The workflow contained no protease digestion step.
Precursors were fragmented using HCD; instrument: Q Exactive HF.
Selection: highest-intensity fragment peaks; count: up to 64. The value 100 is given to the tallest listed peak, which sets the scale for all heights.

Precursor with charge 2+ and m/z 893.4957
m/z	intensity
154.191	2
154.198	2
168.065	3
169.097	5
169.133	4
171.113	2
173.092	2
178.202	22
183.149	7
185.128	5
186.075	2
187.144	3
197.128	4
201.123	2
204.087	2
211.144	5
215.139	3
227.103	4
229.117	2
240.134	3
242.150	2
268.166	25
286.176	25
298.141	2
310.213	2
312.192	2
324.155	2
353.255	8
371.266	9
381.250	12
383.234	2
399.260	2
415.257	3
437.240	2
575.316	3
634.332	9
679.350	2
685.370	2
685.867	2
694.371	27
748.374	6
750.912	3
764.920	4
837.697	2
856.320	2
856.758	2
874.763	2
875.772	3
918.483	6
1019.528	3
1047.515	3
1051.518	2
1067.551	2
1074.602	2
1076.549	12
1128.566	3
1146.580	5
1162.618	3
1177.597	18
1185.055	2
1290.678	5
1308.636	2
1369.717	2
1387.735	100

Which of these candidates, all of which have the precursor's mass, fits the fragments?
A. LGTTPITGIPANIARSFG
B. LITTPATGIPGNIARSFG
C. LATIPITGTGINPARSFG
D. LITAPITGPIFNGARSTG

Answer: C (LATIPITGTGINPARSFG).

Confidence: confident
Ion assignments: 634.332 -> y6 | 748.374 -> y7 | 918.483 -> y9 | 1019.528 -> y10 | 1076.549 -> y11 | 1177.597 -> y12 | 1290.678 -> y13 | 1387.735 -> y14 | 694.371 -> y14^2 | 750.912 -> y15^2 | 185.128 -> b2 | 286.176 -> b3 | 399.260 -> b4 | 1369.717 -> y14-H2O | 685.370 -> y14-H2O^2 | 268.166 -> b3-H2O | 381.250 -> b4-H2O | 371.266 -> a4 | 169.097 -> internal PA | 171.113 -> internal GI | 173.092 -> internal AT | 183.149 -> internal IP-CO | 187.144 -> internal TI-CO | 197.128 -> internal TI-H2O | 211.144 -> internal IP | 215.139 -> internal TI | 312.192 -> internal TIP | 685.867 -> y14-H2O^2 iso1